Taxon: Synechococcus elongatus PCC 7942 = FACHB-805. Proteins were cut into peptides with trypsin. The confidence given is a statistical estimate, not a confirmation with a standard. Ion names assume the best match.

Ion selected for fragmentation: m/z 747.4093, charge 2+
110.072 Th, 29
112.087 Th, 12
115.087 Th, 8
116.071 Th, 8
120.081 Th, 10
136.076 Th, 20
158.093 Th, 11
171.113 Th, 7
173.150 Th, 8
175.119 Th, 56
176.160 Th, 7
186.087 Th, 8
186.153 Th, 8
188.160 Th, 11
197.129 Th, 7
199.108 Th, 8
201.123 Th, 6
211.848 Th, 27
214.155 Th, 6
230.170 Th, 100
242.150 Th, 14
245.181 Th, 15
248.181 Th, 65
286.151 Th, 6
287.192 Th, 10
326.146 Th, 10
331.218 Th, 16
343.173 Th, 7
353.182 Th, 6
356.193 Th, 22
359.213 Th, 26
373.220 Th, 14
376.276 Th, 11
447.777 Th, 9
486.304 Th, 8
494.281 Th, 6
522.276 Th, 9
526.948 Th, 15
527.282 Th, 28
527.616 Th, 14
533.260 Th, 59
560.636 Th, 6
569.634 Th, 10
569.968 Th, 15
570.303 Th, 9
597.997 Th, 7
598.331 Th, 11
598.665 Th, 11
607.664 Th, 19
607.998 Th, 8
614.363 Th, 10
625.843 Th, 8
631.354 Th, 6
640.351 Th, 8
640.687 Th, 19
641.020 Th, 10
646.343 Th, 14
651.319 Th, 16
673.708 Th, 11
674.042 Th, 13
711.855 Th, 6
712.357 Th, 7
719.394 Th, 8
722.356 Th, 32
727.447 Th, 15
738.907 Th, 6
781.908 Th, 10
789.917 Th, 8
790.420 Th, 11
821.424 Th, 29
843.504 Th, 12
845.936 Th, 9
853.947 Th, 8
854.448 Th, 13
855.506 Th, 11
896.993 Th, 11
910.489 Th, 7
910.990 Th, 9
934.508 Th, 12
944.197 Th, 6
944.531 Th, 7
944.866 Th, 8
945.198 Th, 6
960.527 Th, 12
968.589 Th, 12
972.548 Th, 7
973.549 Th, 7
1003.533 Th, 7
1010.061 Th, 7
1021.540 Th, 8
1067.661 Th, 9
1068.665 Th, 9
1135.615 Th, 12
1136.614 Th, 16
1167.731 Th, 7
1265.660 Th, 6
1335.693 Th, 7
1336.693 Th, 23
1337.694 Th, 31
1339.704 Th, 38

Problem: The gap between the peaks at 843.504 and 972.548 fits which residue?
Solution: The step is 129.044; glutamate (E) has residue mass 129.043 and matches it.

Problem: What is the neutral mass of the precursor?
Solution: Using (m/z − 1.00728) × 2, the mass is 1492.804 Da.

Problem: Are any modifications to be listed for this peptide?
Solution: Yes, namely a TMT 6/10/11-plex tag on the N-terminus.

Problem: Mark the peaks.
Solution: 175.119 -> y1 +R | 843.504 -> y8 | 972.548 -> y9 +E | 1135.615 -> y10 +Y | 359.213 -> b1 +(tmt)-E | 522.276 -> b2 +Y | 651.319 -> b3 +E | 722.356 -> b4 +A | 821.424 -> b5 +V | 934.508 -> b6 +L | 1021.540 -> b7 +S | 158.093 -> y1-17 | 286.151 -> y2-17 | 343.173 -> y3-17 | 1003.533 -> b7-18 | 331.218 -> a1 | 494.281 -> a2 | 112.087 -> immonium R-17 | 136.076 -> immonium Y | 230.170 -> tag ion | 973.549 -> y9 M+1

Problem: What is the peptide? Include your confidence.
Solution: (tmt)-EYEAVLSLGQR
Conf.: near certain
Could also be: nothing close